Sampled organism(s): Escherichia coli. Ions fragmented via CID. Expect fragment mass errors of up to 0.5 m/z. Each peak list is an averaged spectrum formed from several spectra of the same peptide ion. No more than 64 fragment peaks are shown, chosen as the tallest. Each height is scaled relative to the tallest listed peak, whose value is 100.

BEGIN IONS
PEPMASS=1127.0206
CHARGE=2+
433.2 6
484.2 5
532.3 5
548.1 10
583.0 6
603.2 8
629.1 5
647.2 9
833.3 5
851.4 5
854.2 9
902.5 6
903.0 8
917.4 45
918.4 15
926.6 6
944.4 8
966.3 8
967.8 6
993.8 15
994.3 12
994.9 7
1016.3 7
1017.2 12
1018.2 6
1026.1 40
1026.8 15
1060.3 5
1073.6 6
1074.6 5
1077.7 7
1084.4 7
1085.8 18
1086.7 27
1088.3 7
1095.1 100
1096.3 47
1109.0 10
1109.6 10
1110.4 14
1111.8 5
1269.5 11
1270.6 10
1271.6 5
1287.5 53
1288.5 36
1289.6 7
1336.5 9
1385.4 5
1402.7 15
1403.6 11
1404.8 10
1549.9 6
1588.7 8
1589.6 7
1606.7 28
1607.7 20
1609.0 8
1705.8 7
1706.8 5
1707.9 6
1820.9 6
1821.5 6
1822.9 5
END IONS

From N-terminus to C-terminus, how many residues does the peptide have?
Residues: 22.

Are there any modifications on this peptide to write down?
Yes (oxidation on M4).

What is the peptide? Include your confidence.
1. SDVM[+15.9949]VVGFDGTPDGEKAVNDGK, probability 0.99

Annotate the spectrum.
433.2 [y4], 532.3 [y5], 548.1 [b5], 603.2 [y6], 629.1 [b6-H2O], 647.2 [b6], 833.3 [b8-H2O], 851.4 [b8], 903.0 [y18++], 917.4 [y9], 918.4 [y9 isotope], 966.3 [b9], 1026.1 [y20++], 1269.5 [y13-H2O], 1270.6 [y13-H2O isotope], 1287.5 [y13], 1288.5 [y13 isotope], 1336.5 [b13], 1402.7 [y14], 1403.6 [y14 isotope], 1588.7 [y16-H2O], 1606.7 [y16], 1607.7 [y16 isotope], 1705.8 [y17], 1706.8 [y17 isotope], 1820.9 [b18]

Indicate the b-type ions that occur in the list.
b5, b6, b8, b9, b13 and b18.

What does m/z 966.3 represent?
m/z 966.3 represents b9, namely the first 9 residues (SDVMVVGFD), charge 1+.

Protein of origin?
Ribose import binding protein RbsB (rbsB, P02925), residues 232 to 253.

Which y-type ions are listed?
y4, y5, y6, y9, y13, y14, y16, y17, y18 and y20.